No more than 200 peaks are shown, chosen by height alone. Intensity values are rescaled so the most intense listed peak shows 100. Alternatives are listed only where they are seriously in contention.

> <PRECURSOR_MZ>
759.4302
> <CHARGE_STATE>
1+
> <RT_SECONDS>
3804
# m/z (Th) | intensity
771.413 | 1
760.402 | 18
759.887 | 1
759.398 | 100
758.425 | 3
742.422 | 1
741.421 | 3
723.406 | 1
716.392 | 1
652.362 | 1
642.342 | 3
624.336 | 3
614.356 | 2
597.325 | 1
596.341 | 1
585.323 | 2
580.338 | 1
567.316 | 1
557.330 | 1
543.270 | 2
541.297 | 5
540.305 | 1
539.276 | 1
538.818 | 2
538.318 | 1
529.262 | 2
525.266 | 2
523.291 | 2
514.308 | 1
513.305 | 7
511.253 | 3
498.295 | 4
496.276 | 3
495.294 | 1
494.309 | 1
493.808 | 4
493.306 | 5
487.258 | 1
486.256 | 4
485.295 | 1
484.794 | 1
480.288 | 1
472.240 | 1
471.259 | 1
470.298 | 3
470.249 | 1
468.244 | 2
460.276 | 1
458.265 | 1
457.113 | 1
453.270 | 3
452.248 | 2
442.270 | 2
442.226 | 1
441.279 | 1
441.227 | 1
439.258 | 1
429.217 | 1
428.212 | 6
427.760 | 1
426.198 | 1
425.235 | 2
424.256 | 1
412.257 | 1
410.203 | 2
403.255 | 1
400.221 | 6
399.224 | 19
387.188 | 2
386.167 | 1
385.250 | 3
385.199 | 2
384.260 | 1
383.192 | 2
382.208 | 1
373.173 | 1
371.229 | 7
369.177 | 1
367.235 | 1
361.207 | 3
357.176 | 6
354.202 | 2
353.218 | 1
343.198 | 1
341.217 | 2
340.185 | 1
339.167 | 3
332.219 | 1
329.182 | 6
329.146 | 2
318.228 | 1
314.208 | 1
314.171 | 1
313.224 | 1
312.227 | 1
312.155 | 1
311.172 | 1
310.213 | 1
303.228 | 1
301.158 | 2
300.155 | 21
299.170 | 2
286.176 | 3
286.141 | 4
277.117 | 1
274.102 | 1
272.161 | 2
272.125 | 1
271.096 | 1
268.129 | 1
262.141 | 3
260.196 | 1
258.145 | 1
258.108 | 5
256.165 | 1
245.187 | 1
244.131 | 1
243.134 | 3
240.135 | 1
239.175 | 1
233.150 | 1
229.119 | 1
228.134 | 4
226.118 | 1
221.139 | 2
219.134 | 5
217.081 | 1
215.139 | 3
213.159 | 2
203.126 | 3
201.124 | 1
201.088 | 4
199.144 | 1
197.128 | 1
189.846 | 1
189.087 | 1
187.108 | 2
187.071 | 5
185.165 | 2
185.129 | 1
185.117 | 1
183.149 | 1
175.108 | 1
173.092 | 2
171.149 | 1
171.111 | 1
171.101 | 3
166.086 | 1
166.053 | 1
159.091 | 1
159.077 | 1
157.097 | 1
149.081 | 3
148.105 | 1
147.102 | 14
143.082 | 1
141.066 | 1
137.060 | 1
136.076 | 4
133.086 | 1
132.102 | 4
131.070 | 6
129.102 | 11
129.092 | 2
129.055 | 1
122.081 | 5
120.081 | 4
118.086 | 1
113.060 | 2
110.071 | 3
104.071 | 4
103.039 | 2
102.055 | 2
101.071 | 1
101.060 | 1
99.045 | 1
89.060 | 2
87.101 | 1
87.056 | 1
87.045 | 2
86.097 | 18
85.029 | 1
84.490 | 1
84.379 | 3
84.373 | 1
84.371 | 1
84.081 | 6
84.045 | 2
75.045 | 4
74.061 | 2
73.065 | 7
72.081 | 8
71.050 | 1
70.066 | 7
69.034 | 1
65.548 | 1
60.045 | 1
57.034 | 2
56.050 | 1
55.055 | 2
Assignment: GELVVSGV - very likely
Precursor error: +7.2 ppm
Bonds covered: 6 of 7
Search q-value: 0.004
Taxon: Homo sapiens
Observed mass: 758.423 Da
Ions assigned: 118.086 = y1, 175.108 = y2, 262.141 = y3, 361.207 = y4, 460.276 = y5, 187.071 = b2, 300.155 = b3, 399.224 = b4, 498.295 = b5, 585.323 = b6, 642.342 = b7, 157.097 = y2-H2O, 244.131 = y3-H2O, 343.198 = y4-H2O, 442.270 = y5-H2O, 567.316 = b6-H2O, 624.336 = b7-H2O, 159.077 = a2, 272.161 = a3, 371.229 = a4, 470.298 = a5, 557.330 = a6, 286.176 = internal VVS, 312.227 = internal LVV, 60.045 = imm. S, 72.081 = imm. V, 84.045 = imm. E-H2O, 86.097 = imm. L/I, 102.055 = imm. E, 87.101 = imm. L/I isotope, 301.158 = b3 isotope
Likely also present: AEGVALTV, charge 1, m/z 759.42; its peaks: 201.088 = b2, 219.134 = y2, 258.108 = b3, 332.219 = y3, 357.176 = b4, 403.255 = y4, 428.212 = b5, 541.297 = b6

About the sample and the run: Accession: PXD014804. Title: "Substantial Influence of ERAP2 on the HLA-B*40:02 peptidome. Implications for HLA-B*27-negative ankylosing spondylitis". Taxon: Homo sapiens. Protease treatment was omitted before the peptides were measured. Run on Q Exactive, fragmented with HCD.